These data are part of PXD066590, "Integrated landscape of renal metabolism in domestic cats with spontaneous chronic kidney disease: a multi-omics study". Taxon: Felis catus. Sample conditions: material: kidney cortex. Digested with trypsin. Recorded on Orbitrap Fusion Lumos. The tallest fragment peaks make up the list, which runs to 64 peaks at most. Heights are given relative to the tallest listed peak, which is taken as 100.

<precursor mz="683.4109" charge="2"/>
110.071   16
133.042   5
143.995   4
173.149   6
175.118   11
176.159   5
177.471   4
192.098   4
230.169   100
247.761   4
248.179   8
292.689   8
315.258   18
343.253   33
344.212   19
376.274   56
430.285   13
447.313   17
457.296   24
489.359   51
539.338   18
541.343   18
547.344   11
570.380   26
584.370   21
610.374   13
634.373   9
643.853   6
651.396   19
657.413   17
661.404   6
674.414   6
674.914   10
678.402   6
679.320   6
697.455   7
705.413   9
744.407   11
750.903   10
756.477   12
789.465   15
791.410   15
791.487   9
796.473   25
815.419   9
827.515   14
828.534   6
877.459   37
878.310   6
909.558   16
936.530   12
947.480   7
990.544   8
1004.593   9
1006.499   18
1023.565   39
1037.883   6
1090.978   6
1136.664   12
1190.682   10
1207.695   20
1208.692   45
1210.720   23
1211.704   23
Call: [+229.1629]-ISFGAGDLK[+229.1629] (0.99)
PTMs: a TMT 6/10/11-plex tag on the N-terminus and a TMT 6/10/11-plex tag on K9 | Formula: C57[13C]8H106N12[15N]2O17 | Calculated mass: 1364.8069 Da | Intensity explained: 39% | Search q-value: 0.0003 | Source protein: Dipeptidyl peptidase 7 (DPP7, A0ABI7YSY0) | Residues: 402-410 | Organism: Felis catus | Precursor neutral mass: 1364.807 Da | Order not shown by the fragments: G6-D7
Labelled peaks: 230.169 = tag ion, 315.258 = a1, 343.253 = b1, 376.274 = y1, 430.285 = b2, 489.359 = y2, 634.373 = b4, 661.404 = y4, 705.413 = b5, 789.465 = y6, 877.459 = b7, 936.530 = y7, 990.544 = b8, 1023.565 = y8